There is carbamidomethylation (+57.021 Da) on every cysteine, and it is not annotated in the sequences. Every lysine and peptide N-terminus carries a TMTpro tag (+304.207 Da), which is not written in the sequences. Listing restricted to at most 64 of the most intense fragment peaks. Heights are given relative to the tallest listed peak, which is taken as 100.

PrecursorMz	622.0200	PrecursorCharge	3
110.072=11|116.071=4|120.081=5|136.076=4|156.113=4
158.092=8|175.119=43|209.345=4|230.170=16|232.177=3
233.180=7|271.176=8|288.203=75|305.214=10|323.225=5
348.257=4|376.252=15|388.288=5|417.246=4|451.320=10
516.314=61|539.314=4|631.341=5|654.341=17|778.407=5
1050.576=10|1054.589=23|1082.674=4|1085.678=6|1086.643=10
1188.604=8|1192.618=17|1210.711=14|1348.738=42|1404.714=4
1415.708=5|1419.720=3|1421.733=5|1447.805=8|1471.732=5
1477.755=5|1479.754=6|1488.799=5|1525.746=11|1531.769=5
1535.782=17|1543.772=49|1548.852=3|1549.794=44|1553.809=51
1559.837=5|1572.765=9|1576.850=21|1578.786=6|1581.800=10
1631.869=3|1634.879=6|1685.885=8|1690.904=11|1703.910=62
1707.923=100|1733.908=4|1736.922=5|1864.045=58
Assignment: AYDKFDVEIR, 99%
PTMs: only the fixed ones | Mass error: -0.3 ppm | Cleavages seen: 9 of 9 | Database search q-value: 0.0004 | Protein: Vacuolar protein sorting-associated protein 13C (VPS13C, A0A9F5N3C1) | Neutral mass: 1863.038 Da | Stretches of unproven order: none
Fragment assignments:
- 120.081: immonium F
- 136.076: immonium Y
- 158.092: y1-NH3
- 175.119: y1
- 271.176: y2-NH3
- 288.203: y2
- 305.214: intact tag
- 348.257: a1
- 376.252: b1
- 417.246: y3
- 516.314: y4
- 539.314: b2
- 631.341: y5
- 654.341: b3
- 778.407: y6
- 1086.643: b4
- 1210.711: y7
- 1348.738: b6
- 1447.805: b7
- 1488.799: y9
- 1548.852: a8
- 1576.850: b8
- 1864.045: precursor

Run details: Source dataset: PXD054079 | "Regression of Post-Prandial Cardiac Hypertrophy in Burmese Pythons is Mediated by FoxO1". Organism(s): Python bivittatus. Ventricle lysed in SDS buffer, reduced/alkylated, SP3 digestion with Lys-C/trypsin, TMTpro 16-plex labelling, high-pH reversed-phase fractionation into 12 fractions, nano C18 LC on Q Exactive HF-X, HCD MS2 data-dependent top-15. Conditions of this sample: material: heart ventricle tissue; mixed: pooled feeding timepoints (TMT multiplex). Proteins were digested with trypsin. The spectra were recorded on Q Exactive HF-X. Peaks come from MaxQuant's processed lists, in which most multiply charged fragments are given as 1+.